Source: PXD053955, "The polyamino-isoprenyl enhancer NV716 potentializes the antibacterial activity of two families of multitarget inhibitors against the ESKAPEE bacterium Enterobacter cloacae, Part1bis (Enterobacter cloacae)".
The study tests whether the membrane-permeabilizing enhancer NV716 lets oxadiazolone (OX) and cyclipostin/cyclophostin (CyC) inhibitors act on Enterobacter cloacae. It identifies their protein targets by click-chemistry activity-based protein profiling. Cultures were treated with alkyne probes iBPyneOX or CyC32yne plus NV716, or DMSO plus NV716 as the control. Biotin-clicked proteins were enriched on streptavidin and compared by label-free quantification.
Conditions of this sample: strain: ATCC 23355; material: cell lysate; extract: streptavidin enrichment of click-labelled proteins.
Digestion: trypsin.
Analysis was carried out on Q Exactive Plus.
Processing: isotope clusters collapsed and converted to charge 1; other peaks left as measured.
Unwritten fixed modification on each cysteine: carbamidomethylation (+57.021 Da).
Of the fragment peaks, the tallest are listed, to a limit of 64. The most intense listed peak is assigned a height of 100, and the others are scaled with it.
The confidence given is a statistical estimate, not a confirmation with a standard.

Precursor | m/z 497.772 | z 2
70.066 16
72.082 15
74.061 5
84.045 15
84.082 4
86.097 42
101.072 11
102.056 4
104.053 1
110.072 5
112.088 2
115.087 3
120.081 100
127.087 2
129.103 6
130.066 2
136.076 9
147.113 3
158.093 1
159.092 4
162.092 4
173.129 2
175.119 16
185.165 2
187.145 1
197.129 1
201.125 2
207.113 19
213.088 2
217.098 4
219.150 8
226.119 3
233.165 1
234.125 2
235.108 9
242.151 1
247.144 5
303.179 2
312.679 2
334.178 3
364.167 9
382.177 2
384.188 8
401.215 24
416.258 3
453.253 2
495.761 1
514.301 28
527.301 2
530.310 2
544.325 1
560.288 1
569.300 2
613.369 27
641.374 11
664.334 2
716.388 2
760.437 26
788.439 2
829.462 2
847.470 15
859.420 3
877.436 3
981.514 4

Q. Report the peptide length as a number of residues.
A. It has 8 residues.

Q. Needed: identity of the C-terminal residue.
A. R, arginine.

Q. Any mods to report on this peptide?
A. No, none to report.

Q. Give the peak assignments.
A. y1 at 175.119, y3 at 401.215, y4 at 514.301, y5 at 613.369, y6 at 760.437, y7 at 847.470, b2 at 235.108, b3 at 382.177, y1-NH3 at 158.093, y3-NH3 at 384.188, y7-H2O at 829.462, b2-H2O at 217.098, b3-H2O at 364.167, a2 at 207.113, int. FV-CO at 219.150, int. FV at 247.144, int. SFV at 334.178, Imm-P at 70.066, Imm-V at 72.082, Imm-E-H2O at 84.045, Imm-L/I at 86.097, Imm-E at 102.056, Imm-R-NH3 at 112.088, Imm-F at 120.081

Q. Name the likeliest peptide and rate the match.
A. FSFVIPER, confident

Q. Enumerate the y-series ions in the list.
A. y1, y3, y4, y5, y6 and y7.

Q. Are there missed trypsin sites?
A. No site was missed.